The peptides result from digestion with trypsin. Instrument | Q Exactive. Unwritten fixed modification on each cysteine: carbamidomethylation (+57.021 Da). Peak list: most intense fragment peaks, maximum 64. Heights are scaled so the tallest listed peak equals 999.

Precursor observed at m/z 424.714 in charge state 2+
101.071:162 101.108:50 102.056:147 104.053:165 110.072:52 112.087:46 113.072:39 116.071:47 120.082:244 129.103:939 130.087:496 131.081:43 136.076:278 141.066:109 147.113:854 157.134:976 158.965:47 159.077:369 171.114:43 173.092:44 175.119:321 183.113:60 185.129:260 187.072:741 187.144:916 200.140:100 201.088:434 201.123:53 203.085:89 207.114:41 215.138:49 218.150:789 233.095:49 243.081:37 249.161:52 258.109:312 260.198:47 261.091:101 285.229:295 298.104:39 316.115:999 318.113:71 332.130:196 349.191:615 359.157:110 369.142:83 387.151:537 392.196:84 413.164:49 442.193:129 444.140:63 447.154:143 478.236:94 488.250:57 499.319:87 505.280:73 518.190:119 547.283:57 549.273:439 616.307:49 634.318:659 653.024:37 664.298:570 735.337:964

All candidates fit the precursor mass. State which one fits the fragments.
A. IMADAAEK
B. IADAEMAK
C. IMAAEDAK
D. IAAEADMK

Option B. Per candidate, the matched b and y ions number 2 for A, 8 for B, 3 for C and 4 for D.

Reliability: 99%
Peaks accounted for: 147.11: y1, 218.15: y2, 349.19: y3, 478.24: y4, 549.27: y5, 664.30: y6, 735.34: y7, 185.13: b2, 129.10: y1-H2O, 130.09: y1-NH3, 200.14: y2-H2O, 201.12: y2-NH3, 157.13: a2, 258.11: ADA internal, 298.10: DAE-H2O internal, 316.12: DAE internal, 332.13: AEM internal, 387.15: ADAE internal, 447.15: DAEM internal, 101.11: K immonium, 102.06: E immonium, 104.05: M immonium